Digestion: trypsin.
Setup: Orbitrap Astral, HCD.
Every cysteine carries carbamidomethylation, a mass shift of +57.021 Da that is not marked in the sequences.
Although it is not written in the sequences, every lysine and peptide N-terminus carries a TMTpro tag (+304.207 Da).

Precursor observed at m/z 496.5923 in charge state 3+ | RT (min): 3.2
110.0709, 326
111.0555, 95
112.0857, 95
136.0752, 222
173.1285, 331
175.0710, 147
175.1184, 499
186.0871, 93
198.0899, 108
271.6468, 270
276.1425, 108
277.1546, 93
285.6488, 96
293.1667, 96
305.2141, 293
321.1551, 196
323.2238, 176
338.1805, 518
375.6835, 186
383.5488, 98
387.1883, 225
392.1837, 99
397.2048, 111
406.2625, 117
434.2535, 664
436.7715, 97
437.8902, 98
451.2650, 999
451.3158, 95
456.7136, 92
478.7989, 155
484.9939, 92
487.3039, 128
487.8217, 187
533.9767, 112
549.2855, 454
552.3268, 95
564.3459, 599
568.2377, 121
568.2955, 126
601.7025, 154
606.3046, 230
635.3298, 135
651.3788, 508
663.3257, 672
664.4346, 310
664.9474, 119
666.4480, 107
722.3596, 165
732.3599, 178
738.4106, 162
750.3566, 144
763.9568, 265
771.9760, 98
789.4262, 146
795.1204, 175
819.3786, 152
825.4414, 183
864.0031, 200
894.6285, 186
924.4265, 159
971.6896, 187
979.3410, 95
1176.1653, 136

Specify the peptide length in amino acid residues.
11 residues.

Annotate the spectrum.
175.1184,y1 +R
338.1805,y2 +Y
451.2650,y3 +L
564.3459,y4 +I
651.3788,y5 +S
738.4106,y6 +S
825.4414,y7 +S
434.2535,b1 +E
549.2855,b2 +N(deam)
606.3046,b3 +G
663.3257,b4 +G
750.3566,b5 +S
924.4265,b7 +SS
321.1551,y2-NH3
819.3786,b6-H2O
406.2625,a1
635.3298,a4
722.3596,a5
175.0710,internal SS
277.1546,internal LY
112.0857,imm. R-NH3
136.0752,imm. Y
305.2141,tag ion

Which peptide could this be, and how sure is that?
EN(deam)GGSSSILYR
Assignment confidence: 0.99

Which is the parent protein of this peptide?
Beta-2-syntrophin (SNTB2, Q13425), residues 472 to 482.